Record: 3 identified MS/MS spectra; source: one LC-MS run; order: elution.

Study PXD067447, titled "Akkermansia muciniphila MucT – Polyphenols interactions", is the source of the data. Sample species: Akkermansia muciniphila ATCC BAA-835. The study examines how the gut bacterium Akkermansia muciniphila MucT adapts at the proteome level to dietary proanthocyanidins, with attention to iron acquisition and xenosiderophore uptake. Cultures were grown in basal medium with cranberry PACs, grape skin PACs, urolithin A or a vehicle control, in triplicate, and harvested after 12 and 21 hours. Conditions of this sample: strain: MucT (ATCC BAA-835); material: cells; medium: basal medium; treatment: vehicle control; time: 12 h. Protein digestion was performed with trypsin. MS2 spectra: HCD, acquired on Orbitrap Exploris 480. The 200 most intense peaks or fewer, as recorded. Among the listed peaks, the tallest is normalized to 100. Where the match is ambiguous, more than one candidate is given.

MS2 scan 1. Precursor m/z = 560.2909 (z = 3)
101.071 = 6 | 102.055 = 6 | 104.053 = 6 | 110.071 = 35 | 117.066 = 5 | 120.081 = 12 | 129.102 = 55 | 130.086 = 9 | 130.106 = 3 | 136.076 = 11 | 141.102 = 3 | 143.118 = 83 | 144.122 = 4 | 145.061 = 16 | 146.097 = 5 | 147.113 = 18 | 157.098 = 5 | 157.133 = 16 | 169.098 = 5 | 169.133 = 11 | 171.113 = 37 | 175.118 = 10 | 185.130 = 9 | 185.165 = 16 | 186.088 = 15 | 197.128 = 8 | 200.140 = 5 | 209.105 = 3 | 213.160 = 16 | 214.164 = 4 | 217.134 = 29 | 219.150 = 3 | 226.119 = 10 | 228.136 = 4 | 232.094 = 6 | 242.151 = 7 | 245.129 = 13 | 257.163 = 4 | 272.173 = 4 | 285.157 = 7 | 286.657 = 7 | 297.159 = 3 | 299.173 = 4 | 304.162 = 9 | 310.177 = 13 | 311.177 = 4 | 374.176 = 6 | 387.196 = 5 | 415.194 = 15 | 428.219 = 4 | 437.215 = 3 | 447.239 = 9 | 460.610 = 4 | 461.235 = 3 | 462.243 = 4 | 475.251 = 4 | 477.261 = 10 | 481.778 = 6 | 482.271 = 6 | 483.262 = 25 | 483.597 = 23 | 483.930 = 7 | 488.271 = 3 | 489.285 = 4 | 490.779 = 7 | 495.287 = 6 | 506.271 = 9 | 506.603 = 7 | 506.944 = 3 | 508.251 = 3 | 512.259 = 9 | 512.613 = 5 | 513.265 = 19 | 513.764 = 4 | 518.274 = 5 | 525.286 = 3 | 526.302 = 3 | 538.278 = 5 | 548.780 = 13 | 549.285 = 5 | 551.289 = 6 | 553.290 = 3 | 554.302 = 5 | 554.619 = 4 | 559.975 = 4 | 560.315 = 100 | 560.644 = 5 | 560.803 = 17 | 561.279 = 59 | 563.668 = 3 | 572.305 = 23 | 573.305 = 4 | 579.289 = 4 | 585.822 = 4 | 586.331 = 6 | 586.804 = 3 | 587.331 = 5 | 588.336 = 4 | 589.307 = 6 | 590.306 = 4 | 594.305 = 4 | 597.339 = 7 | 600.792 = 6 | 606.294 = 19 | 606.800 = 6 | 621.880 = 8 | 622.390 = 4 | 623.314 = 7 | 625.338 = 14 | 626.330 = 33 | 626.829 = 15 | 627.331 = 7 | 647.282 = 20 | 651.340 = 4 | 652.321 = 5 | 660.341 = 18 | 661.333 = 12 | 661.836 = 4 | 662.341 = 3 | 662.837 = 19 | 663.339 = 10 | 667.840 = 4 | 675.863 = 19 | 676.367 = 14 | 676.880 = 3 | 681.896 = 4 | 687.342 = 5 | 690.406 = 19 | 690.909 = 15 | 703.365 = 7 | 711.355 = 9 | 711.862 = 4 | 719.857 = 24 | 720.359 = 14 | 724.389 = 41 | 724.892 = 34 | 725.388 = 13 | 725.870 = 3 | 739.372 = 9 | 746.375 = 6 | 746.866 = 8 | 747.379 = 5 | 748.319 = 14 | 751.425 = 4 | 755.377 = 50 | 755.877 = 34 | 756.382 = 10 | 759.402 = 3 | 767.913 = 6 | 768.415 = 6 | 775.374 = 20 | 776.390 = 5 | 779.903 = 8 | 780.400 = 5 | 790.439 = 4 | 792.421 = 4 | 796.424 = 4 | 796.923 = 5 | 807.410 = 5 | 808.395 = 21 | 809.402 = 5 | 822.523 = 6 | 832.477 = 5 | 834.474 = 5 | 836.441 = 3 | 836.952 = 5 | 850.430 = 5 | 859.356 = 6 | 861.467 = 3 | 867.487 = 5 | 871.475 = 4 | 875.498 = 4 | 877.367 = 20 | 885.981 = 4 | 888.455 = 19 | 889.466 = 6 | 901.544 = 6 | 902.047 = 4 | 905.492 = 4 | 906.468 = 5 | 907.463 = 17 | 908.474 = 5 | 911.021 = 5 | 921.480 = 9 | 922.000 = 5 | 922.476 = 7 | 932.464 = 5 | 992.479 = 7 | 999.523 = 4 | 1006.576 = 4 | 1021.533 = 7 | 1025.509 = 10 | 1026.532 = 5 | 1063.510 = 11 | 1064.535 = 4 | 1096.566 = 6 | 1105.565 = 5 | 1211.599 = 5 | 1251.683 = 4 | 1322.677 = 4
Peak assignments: {"147.113": "y1 +K", "861.467": "y7", "495.287": "y8²⁺ +K", "626.330": "y10²⁺ +FD", "675.863": "y11²⁺ +V", "724.389": "y12²⁺ +P", "483.262": "y12³⁺", "767.913": "y13²⁺ +S", "796.424": "y14²⁺ +G", "145.061": "b2 +SG", "232.094": "b3 +S", "428.219": "b5 +PV", "129.102": "y1-H2O", "130.086": "y1-NH3", "759.402": "y13-NH3²⁺", "117.066": "a2", "554.619": "parent-NH3³⁺", "102.055": "imm(E)", "104.053": "imm(M)", "120.081": "imm(F)", "130.106": "y1-H2O+i", "483.597": "y12³⁺+i", "483.930": "y12³⁺+2i", "626.829": "y10²⁺+i", "627.331": "y10²⁺+2i", "676.367": "y11²⁺+i", "724.892": "y12²⁺+i", "725.388": "y12²⁺+2i", "768.415": "y13²⁺+i", "796.923": "y14²⁺+i"}
Possible peptides: {"SGSPVFDKLRNEAMK": "90%"}
Further peaks fit a co-eluting peptide: REEPINKLAAVTRPLLPSKDPAQEK/5 at m/z 560.92, with b3 415.194, y4 475.251, y5 572.305, b6 739.372

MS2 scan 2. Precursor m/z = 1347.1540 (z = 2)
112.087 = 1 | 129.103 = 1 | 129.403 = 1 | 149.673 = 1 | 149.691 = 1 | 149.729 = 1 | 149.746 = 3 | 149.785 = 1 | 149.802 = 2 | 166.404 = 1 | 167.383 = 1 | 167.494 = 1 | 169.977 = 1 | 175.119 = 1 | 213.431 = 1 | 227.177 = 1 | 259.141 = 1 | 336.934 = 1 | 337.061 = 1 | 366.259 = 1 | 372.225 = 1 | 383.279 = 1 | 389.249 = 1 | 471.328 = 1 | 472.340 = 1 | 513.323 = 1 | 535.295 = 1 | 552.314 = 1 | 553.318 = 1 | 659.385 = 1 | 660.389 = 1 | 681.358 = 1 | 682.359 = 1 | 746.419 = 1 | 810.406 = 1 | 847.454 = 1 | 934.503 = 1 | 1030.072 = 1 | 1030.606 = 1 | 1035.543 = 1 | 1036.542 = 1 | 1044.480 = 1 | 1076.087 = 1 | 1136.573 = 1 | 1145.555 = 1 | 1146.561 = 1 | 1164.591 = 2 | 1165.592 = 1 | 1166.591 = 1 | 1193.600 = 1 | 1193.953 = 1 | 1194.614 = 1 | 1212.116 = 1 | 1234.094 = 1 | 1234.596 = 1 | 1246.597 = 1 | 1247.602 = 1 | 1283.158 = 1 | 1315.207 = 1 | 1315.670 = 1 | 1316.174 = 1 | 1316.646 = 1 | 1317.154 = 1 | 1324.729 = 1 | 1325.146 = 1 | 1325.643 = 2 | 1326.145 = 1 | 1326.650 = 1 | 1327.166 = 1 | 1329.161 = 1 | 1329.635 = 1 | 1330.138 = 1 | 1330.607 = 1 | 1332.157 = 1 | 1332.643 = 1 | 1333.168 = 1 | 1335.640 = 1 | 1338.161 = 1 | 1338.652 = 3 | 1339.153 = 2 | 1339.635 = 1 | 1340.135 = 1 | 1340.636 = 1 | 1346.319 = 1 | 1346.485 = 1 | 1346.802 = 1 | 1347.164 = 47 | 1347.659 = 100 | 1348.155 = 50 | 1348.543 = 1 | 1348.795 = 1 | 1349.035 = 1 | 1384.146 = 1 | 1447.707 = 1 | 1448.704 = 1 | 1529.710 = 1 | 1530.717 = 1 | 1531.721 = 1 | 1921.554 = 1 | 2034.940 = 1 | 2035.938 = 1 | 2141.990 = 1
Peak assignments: {"175.119": "y1 +R", "389.249": "y3 +LT", "552.314": "y4 +Y", "681.358": "y5 +E", "810.406": "y6 +E", "1044.480": "y8 +SF", "1145.555": "y9 +T", "1246.597": "y10 +T", "1529.710": "y13 +PGE", "2034.940": "y18", "227.177": "b2 +LL", "383.279": "b3 +R", "659.385": "b5 +FE", "746.419": "b6 +S", "847.454": "b7 +T", "934.503": "b8 +S", "1035.543": "b9 +T", "1164.591": "b10 +E", "1447.707": "b13 +PGE", "2141.990": "b19", "259.141": "y2-NH3", "372.225": "y3-NH3", "535.295": "y4-NH3", "513.323": "b4-NH3", "1146.561": "b10-H2O", "1338.161": "parent-H2O²⁺", "1338.652": "parent-NH3²⁺", "112.087": "imm(R-NH3)", "553.318": "y4+i", "660.389": "b5+i", "682.359": "y5+i", "1036.542": "b9+i", "1165.592": "b10+i", "1166.591": "b10+2i", "1247.602": "y10+i", "1339.153": "parent-NH3²⁺+i", "1448.704": "b13+i", "1530.717": "y13+i", "1531.721": "y13+2i", "2035.938": "y18+i"}
Possible peptides: {"LLRFESTSTEPGETTSFEEYLTR": "99%"}

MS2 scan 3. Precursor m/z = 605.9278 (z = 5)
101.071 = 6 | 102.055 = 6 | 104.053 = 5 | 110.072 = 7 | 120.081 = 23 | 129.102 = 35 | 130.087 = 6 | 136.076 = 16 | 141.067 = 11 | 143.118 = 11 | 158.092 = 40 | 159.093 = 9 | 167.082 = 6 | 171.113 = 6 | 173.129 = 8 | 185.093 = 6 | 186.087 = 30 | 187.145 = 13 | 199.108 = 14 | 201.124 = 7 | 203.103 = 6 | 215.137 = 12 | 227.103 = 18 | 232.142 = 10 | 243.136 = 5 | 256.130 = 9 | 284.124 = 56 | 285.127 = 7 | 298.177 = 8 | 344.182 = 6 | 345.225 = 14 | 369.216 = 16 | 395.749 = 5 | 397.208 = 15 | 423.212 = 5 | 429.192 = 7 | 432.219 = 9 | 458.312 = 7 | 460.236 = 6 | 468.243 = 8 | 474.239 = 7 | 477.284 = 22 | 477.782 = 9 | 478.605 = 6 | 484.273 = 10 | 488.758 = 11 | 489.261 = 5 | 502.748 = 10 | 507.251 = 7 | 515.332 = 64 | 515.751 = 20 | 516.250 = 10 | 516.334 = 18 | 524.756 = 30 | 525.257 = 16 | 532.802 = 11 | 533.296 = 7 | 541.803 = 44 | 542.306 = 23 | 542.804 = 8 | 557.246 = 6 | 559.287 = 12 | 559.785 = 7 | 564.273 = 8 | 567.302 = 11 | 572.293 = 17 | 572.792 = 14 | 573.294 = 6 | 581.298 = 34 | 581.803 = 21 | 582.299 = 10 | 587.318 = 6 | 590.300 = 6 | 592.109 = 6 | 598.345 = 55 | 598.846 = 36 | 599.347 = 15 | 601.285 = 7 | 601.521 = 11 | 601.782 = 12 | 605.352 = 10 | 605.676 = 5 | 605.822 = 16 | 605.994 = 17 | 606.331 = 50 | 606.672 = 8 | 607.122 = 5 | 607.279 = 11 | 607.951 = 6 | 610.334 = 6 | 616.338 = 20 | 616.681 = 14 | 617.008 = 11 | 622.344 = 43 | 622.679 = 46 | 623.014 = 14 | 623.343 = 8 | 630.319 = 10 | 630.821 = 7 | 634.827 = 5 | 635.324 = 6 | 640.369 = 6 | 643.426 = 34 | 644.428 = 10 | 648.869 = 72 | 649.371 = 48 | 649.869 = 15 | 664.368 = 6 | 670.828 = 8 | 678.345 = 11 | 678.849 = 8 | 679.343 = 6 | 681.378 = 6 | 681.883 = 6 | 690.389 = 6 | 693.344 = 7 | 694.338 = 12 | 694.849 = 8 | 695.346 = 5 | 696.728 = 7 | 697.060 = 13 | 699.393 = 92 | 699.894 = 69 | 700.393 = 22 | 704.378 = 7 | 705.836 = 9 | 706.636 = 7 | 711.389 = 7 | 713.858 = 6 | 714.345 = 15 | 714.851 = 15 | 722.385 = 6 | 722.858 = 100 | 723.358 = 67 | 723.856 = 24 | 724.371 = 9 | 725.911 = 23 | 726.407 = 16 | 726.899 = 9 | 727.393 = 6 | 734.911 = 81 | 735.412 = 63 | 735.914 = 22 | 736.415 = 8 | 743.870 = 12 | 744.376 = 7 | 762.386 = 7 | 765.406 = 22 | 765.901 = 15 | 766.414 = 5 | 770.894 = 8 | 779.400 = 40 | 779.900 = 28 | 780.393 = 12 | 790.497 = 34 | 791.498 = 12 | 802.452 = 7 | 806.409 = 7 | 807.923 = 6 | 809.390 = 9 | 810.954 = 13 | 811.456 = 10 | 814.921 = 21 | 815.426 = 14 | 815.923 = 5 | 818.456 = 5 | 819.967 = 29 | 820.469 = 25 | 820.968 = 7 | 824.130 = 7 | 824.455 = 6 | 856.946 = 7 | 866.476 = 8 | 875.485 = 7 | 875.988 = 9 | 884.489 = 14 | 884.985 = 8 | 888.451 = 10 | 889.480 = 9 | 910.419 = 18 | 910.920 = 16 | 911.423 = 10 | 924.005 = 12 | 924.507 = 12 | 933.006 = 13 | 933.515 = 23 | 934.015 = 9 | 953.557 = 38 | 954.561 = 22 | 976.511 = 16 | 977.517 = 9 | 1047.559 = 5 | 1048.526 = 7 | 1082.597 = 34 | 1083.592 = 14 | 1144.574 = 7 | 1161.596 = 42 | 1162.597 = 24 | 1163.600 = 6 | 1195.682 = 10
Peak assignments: {"232.142": "y2 +GR", "345.225": "y3 +L", "458.312": "y4 +I", "515.332": "y5 +G", "643.426": "y6 +K", "790.497": "y7 +F", "395.749": "y7²⁺", "953.557": "y8 +Y", "477.284": "y8²⁺", "1082.597": "y9 +E", "541.803": "y9²⁺", "1195.682": "y10 +L", "598.345": "y10²⁺", "648.869": "y11²⁺ +T", "699.393": "y12²⁺ +T", "734.911": "y13²⁺ +A", "819.967": "y15²⁺ +GL", "884.489": "y16²⁺ +E", "933.006": "y17²⁺ +P", "622.344": "y17³⁺", "866.476": "y23³⁺", "186.087": "b2 +NA", "429.192": "b4 +GW", "557.246": "b5 +Q", "474.239": "b8²⁺ +PRH", "1048.526": "b9 +T", "524.756": "b9²⁺", "1161.596": "b10 +L", "581.298": "b10²⁺", "694.338": "b12²⁺ +PE", "722.858": "b13²⁺ +G", "779.400": "b14²⁺ +L", "814.921": "b15²⁺ +A", "532.802": "y9-H2O²⁺", "533.296": "y9-NH3²⁺", "640.369": "y11-NH3²⁺", "690.389": "y12-H2O²⁺", "725.911": "y13-H2O²⁺", "810.954": "y15-H2O²⁺", "875.485": "y16-H2O²⁺", "875.988": "y16-NH3²⁺", "924.005": "y17-H2O²⁺", "515.751": "b9-H2O²⁺", "1144.574": "b10-NH3", "572.293": "b10-H2O²⁺", "713.858": "b13-H2O²⁺", "714.345": "b13-NH3²⁺", "770.894": "b14-NH3²⁺", "806.409": "b15-NH3²⁺", "856.946": "b16-NH3²⁺", "158.092": "a2", "143.118": "internal GL-CO", "171.113": "internal GL", "185.093": "internal TT-H2O", "187.145": "internal TL-CO", "199.108": "internal PE-CO", "203.103": "internal TT", "215.137": "internal TL", "227.103": "internal PE", "243.136": "internal LE", "284.124": "internal PEG", "344.182": "internal TLE", "397.208": "internal LPEG", "468.243": "internal PEGLA", "605.352": "internal PRHTL", "101.071": "imm(Q)", "102.055": "imm(E)", "110.072": "imm(H)", "120.081": "imm(F)", "136.076": "imm(Y)", "159.093": "imm(W)", "285.127": "internal PEG+i", "477.782": "y8²⁺+i", "516.250": "b9-H2O²⁺+i", "516.334": "y5+i", "525.257": "b9²⁺+i", "542.306": "y9²⁺+i", "542.804": "y9²⁺+2i", "572.792": "b10-H2O²⁺+i", "573.294": "b10-H2O²⁺+2i", "581.803": "b10²⁺+i", "582.299": "b10²⁺+2i", "598.846": "y10²⁺+i", "599.347": "y10²⁺+2i", "622.679": "y17³⁺+i", "623.014": "y17³⁺+2i", "623.343": "y17³⁺+3i", "644.428": "y6+i", "649.371": "y11²⁺+i", "649.869": "y11²⁺+2i", "699.894": "y12²⁺+i", "700.393": "y12²⁺+2i", "714.851": "b13-NH3²⁺+i", "723.358": "b13²⁺+i", "723.856": "b13²⁺+2i", "726.407": "y13-H2O²⁺+i", "735.412": "y13²⁺+i", "735.914": "y13²⁺+2i", "736.415": "y13²⁺+3i", "779.900": "b14²⁺+i", "791.498": "y7+i", "811.456": "y15-H2O²⁺+i", "815.426": "b15²⁺+i", "815.923": "b15²⁺+2i", "820.469": "y15²⁺+i", "820.968": "y15²⁺+2i", "884.985": "y16²⁺+i", "924.507": "y17-H2O²⁺+i", "933.515": "y17²⁺+i", "934.015": "y17²⁺+2i", "954.561": "y8+i", "1083.592": "y9+i", "1162.597": "b10+i", "1163.600": "b10+2i"}
Possible peptides: {"NAGWQPRHTLPEGLATTLEYFKGILGR": "99%"}